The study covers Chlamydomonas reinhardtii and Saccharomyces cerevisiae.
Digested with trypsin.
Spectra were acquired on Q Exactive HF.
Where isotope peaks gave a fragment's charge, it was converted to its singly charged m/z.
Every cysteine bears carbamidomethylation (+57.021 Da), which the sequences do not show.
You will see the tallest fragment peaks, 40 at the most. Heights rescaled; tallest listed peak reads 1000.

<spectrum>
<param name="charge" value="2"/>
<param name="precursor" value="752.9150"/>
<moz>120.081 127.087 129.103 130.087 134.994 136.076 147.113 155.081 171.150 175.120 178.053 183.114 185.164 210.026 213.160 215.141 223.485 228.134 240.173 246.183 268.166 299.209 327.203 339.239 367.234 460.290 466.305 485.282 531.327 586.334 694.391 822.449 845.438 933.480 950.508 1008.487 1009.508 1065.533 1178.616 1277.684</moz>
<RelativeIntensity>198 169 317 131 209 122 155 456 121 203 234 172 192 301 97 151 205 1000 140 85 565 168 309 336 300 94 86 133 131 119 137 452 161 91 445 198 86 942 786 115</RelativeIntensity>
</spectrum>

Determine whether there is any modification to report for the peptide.
Negative.

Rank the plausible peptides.
GAVVIDQGAYAALTR (fairly high)

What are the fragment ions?
imm(Y) 136.076
y1 175.120
int(VI-CO) 185.164
int(VI) 213.160
int(LT) 215.141
b3 228.134
a4 299.209
b4 327.203
y4 460.290
y5 531.327
y6 694.391
y8 822.449
y9-NH3 933.480
y9 950.508
y10 1065.533
y11 1178.616
y12 1277.684

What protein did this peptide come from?
Glutamate 5-kinase (PRO1, P32264, Saccharomyces cerevisiae), residues 322 to 336.

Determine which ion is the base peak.
mz=228.134; ion=b3; description=the first 3 residues (GAV), charge 1+

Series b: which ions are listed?
b3 and b4.